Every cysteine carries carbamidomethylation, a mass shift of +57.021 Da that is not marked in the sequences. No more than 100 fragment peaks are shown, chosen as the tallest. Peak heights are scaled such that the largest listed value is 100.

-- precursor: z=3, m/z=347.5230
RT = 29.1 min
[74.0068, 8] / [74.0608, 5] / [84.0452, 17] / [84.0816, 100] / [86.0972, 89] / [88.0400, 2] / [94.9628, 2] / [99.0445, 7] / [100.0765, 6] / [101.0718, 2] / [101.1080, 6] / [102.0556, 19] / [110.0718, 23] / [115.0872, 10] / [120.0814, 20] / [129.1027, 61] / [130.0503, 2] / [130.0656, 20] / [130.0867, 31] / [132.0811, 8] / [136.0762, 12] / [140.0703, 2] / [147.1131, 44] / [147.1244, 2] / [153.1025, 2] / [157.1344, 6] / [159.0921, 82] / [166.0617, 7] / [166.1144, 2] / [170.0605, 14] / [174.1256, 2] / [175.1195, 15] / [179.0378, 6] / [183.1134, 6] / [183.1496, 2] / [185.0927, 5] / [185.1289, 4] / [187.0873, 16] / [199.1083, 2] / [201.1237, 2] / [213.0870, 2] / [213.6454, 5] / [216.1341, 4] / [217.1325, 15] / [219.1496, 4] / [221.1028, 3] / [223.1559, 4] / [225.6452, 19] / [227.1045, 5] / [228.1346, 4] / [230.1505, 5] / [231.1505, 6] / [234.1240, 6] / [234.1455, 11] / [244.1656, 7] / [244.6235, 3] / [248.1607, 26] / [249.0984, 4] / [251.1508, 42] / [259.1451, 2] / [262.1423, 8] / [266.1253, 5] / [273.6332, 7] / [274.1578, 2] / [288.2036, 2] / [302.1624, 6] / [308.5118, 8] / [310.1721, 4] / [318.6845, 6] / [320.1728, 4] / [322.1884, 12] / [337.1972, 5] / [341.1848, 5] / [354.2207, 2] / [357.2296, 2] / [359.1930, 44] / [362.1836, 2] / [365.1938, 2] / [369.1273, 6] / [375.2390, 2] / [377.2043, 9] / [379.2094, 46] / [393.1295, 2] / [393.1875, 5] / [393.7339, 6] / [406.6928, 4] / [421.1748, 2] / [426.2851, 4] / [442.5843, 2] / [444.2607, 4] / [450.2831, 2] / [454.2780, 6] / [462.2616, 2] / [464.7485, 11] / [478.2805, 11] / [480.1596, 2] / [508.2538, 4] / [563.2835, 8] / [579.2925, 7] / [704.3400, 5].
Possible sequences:
* LHQVWETK, very high, 99%
Precursor error: +2.0 ppm; Bonds covered: 6 of 7; From protein: CASP8-associated protein 2 (CASP8AP2, Q9UKL3); Position in protein: 1650-1657; Neutral mass: 1039.547 Da; Residues whose order the peaks leave open: L1-H2
Annotation: 147.1131 y1; 74.0608 y1^2+; 248.1607 y2; 377.2043 y3; 563.2835 y4; 251.1508 b2; 379.2094 b3; 478.2805 b4; 129.1027 y1-18; 130.0867 y1-17; 230.1505 y2-18; 359.1930 y3-18; 273.6332 y4-17^2+; 362.1836 b3-17; 223.1559 a2; 450.2831 a4; 228.1346 QV internal; 266.1253 HQ internal; 365.1938 HQV internal; 84.0452 imm(E-18); 84.0816 imm(K-17); 86.0972 imm(L/I); 101.0718 imm(Q); 101.1080 imm(K); 102.0556 imm(E); 110.0718 imm(H); 159.0921 imm(W)

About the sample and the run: The sample was obtained from Homo sapiens. Sample details: treatment: SP1 motif DNA; method: label-free; digestion: trypsin and LysC. Protein cleavage by trypsin. Note that fragmentation was by HCD.